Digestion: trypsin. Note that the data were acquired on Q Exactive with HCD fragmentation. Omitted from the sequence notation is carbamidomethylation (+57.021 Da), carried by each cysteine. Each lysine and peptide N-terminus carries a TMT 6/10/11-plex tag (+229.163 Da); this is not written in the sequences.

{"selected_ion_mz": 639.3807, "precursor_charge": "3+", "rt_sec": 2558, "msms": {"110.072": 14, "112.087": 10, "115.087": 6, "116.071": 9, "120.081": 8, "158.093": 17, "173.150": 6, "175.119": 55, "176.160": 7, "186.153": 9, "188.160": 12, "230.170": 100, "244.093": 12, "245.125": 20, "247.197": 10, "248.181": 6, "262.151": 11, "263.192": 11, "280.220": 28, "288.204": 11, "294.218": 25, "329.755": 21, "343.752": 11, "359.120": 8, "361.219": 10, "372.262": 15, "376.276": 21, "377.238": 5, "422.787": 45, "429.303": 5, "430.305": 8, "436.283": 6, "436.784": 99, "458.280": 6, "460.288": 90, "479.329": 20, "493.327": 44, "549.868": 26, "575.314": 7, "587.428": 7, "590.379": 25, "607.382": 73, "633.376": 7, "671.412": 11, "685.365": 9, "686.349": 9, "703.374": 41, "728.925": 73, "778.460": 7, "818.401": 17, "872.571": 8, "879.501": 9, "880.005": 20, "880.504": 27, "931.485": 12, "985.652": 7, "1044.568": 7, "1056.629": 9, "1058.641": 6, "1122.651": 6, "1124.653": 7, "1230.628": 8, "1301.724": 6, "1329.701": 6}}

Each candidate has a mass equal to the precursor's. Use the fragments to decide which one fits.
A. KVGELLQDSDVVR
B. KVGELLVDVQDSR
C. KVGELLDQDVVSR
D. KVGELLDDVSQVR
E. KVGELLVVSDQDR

C, KVGELLDQDVVSR.

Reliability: 99%
Interpreted peaks:
| m/z | ion |
|---|---|
| 230.170 | whole tag |
| 436.784 | b4 2+ |
| 460.288 | y4 |
| 607.382 | b7 2+ |
| 728.925 | b9 2+ |
| 175.119 | y1 |
| 493.327 | b5 2+ |
| 703.374 | y6 |
| 549.868 | b6 2+ |
| 294.218 | b1 2+ |
| 245.125 | y2-NH3 |
| 158.093 | y1-NH3 |
| 818.401 | y7 |
| 372.262 | b3 2+ |
| 931.485 | y8 |
| 244.093 | internal-DQ |
| 343.752 | b2 2+ |
| 671.412 | b8 2+ |
| 262.151 | y2 |
| 112.087 | immonium R-NH3 |
| 361.219 | y3 |
| 685.365 | y6-H2O |
| 686.349 | y6-NH3 |
| 1230.628 | y11 |
| 359.120 | internal-DQD |
| 1044.568 | y9 |
| 575.314 | y5 |
| 587.428 | b1 |
| 633.376 | precursor-H2O 3+ |
| 985.652 | b5 |
| 778.460 | b10 2+ |
| 1329.701 | y12 |